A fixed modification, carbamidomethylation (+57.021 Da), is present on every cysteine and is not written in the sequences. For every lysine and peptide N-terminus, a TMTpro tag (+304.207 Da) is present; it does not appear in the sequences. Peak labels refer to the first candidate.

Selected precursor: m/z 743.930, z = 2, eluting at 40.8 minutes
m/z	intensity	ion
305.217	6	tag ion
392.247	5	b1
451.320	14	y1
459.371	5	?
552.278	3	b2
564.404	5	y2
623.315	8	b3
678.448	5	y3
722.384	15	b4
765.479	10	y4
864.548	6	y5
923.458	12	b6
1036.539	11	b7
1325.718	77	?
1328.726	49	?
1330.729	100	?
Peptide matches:
#1 SCAVSNLK (confidence 99%)
Mods: only the fixed ones | Intensity explained: 30% | Cleavages seen: 7 of 7 | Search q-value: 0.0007 | Protein: Mitochondrial 10-formyltetrahydrofolate dehydrogenase (ALDH1L2, Q3SY69) | Residues: 682-689 | Order not fixed by the main ion series: none

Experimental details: Sample source (organism): Homo sapiens. The sample: run type: fraction series; extract: whole proteome (no phospho-enrichment); tmt channels: vehicle (DMSO) or ALK inhibitor (AL1), monoculture or coculture with fibroblasts, 4 replicates each; fraction: 17. enzyme=trypsin. Data acquired on Q Exactive.